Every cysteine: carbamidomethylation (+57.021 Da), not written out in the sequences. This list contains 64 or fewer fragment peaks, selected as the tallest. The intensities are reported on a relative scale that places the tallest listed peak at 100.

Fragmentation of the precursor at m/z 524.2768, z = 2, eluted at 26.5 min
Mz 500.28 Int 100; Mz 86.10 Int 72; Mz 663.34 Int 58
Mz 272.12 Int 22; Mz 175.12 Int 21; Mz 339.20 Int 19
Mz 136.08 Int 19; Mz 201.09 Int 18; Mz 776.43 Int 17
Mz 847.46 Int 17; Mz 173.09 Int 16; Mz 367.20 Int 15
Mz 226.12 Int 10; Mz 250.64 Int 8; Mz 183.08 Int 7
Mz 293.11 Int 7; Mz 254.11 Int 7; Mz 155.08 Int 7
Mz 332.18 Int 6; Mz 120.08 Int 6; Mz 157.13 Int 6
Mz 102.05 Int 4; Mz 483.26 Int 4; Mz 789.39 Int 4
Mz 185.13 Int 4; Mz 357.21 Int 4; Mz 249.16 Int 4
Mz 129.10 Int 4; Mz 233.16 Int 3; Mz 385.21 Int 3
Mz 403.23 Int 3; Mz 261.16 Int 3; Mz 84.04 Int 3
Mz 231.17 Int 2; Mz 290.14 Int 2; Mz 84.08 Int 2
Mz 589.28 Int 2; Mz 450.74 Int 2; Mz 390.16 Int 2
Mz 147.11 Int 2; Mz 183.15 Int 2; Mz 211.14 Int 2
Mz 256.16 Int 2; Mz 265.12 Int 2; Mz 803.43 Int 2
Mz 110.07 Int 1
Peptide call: EAALYPIDR
Confidence: high
PTMs: none | Calculated mass: 1046.5397 Da | Precursor error: -0.6 ppm | Cleavages seen: 7 of 8 | Observed mass: 1046.539 Da | Order taken from the database: E1-A2
Fragment ions:
500.28: y4
86.10: imm L/I
663.34: y5
272.12: b3
175.12: y1
136.08: imm Y
201.09: b2
776.43: y6
847.46: y7
173.09: a2
367.20: b4-H2O
250.64: y4++
183.08: b2-H2O
254.11: b3-H2O
332.18: y5++
157.13: internal-AL-CO
102.05: a1
483.26: y4-NH3
185.13: internal-AL
357.21: a4
385.21: b4
403.23: y3
84.04: imm E-H2O
290.14: y2
183.15: internal-PI-CO
211.14: internal-PI
256.16: internal-AAL

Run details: The sample: material: salivary glands (mature females); extract: soluble protein, trypsin digest. Enzyme: trypsin. The instrument used was Q Exactive Plus.